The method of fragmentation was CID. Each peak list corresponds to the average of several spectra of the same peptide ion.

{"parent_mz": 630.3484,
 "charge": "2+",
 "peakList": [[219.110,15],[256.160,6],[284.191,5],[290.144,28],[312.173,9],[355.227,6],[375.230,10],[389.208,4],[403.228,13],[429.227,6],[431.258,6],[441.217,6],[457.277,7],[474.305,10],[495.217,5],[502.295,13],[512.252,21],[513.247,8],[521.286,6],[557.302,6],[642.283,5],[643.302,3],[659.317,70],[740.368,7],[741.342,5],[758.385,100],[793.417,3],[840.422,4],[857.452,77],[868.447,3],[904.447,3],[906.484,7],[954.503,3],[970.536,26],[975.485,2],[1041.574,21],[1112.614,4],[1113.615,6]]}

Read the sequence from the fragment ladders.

Taking the precursor at m/z 630.3484 with its charge of 2+, we get a neutral mass of 1258.682 Da.

We read the y series from the C-terminus, starting from water plus a proton (19.018):
y2 312.173: +293.155 = perhaps H + R (order unknown)
y3 441.217: +129.044 = E
y4 512.252: +71.035 = A
y5 659.317: +147.065 = F
y6 758.385: +99.068 = V
y7 857.452: +99.067 = V
y8 970.536: +113.084 = L/I
y9 1041.574: +71.038 = A
y10 1112.614: +71.040 = A
From the end of the y ladder to the whole peptide (MH+): 147.08 = F

The b series is read from the N-terminus and starts from a proton (1.007):
b2 219.110: +218.103 = perhaps A + F (order unknown)
b3 290.144: +71.034 = A
b4 403.228: +113.084 = L/I
b5 502.295: +99.067 = V

Putting the steps together: FAALVVFAE[gap 293.155]. This is not a full sequence. L is written for L/I.

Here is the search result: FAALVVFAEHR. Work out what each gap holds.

293.155 = HR (calculated 293.160)
Calculated mass 1258.682 Da; observed 1258.682 Da.

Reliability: 99%
Interpreted peaks: 219.110 is b2, 256.160 is internal AAL, 284.191 is internal ALV, 290.144 is b3, 312.173 is y2, 355.227 is internal AALV, 375.230 is a4, 403.228 is b4, 429.227 is y7(2+), 441.217 is y3, 474.305 is a5, 495.217 is y4-NH3, 502.295 is b5, 512.252 is y4, 513.247 is y4 13C, 521.286 is y9(2+), 642.283 is y5-NH3, 659.317 is y5, 740.368 is y6-H2O, 758.385 is y6, 840.422 is y7-NH3, 857.452 is y7, 970.536 is y8, 1041.574 is y9, 1112.614 is y10